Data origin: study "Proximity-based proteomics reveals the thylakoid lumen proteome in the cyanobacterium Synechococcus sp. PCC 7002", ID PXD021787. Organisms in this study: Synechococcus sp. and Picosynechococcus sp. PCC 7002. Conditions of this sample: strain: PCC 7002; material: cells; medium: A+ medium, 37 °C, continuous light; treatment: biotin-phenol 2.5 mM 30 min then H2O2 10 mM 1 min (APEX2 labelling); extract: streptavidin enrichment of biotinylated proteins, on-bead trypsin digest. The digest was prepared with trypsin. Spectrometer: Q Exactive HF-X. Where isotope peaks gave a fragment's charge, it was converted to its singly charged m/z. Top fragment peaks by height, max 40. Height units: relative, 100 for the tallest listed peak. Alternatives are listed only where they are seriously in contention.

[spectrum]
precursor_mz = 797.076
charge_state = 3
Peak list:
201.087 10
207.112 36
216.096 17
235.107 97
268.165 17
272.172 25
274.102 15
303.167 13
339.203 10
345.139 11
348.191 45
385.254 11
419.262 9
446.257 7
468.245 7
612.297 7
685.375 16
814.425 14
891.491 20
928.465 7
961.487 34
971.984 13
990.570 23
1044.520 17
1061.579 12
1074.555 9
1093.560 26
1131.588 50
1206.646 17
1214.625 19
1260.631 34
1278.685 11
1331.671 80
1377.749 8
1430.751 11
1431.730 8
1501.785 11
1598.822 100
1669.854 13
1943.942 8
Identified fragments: 1598.822 y14; 235.107 b2; 1331.671 y11; 1131.588 y9; 348.191 b3; 207.112 a2; 1260.631 y10; 961.487 y7; 272.172 y2; 268.165 int. PAV; 685.375 y5; 274.102 int. SGE; 814.425 y6; 971.984 y18(2+); 1669.854 y15; 1501.785 y13; 385.254 y3; 1430.751 y12; 345.139 int. SGEA; 339.203 int. APAV; 201.087 int. EA; 1074.555 y8; 468.245 int. PAVAE; 928.465 y17(2+)
Assignment: YALVSGEAPAVAEGIFEHYLPR (prob. 99%)
Calculated monoisotopic mass: 2388.2114 Da; Explained intensity: 75%; Backbone bonds with an ion: 17 of 21; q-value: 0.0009; Protein: Glycine--tRNA ligase beta subunit (glyS, B1XK79); Protein positions: 421-442